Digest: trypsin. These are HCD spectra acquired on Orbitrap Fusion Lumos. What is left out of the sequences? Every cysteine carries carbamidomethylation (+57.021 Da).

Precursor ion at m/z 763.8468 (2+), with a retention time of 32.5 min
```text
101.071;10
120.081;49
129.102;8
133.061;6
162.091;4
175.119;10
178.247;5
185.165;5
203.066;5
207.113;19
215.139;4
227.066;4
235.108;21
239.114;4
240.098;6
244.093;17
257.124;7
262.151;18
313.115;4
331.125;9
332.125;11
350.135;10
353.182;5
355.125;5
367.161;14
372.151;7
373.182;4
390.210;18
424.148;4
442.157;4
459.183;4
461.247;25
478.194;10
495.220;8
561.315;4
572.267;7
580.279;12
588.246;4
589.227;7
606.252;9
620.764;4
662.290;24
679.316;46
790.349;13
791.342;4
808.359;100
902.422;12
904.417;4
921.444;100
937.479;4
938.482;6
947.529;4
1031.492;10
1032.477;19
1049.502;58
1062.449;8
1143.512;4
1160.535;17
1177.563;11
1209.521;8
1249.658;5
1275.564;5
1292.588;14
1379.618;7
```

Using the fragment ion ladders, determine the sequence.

At charge 2+, a precursor m/z of 763.8468 gives a neutral mass of 1525.679 Da.

y series, C-terminal end first, starting from the mass of water plus a proton (19.018):
y1 175.119: +156.101 = R
y2 262.151: +87.032 = S
y3 390.210: +128.059 = Q
y4 461.247: +71.037 = A
y(n) 679.316: +218.069 = possibly A + M(+15.99), or M + S
y(n) 808.359: +129.043 = E
y(n) 921.444: +113.085 = L/I
y(n) 1049.502: +128.058 = Q
y(n) 1177.563: +128.061 = Q
y(n) 1292.588: +115.025 = D
y(n) 1379.618: +87.030 = S
Going from the last y ion to the whole peptide (MH+): 147.07 = F

From a start of one proton (1.007), the b ions read from the N-terminal end:
b2 235.108: +234.101 = possibly A + Y, or F + S, or H + P
b3 350.135: +115.027 = D
b4 478.194: +128.059 = Q
b5 606.252: +128.058 = Q

That gives FSDQQLE[218.069 Da]AQSR; these steps do not settle the rest. Any L could be I.

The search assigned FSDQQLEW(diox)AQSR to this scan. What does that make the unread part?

218.069 Da is W(diox), whose residues add up to 218.069.
Peptide mass: 1525.680 Da (calculated).

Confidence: fairly confident, 90%
Fragment assignments: 101.071 (imm Q); 120.081 (imm F); 175.119 (y1); 203.066 (internal SD); 207.113 (a2); 235.108 (b2); 244.093 (internal DQ); 257.124 (internal QQ); 262.151 (y2); 313.115 (internal SDQ-H2O); 331.125 (internal SDQ); 332.125 (b3-H2O); 350.135 (b3); 372.151 (internal DQQ); 373.182 (y3-NH3); 390.210 (y3); 459.183 (internal SDQQ); 461.247 (y4); 478.194 (b4); 580.279 (y9-H2O++); 588.246 (b5-H2O); 589.227 (b5-NH3); 606.252 (b5); 662.290 (y5-NH3); 679.316 (y5); 790.349 (y6-H2O); 808.359 (y6); 904.417 (y7-NH3); 921.444 (y7); 1031.492 (y8-H2O); 1032.477 (y8-NH3); 1049.502 (y8); 1160.535 (y9-NH3); 1177.563 (y9); 1275.564 (y10-NH3); 1292.588 (y10); 1379.618 (y11)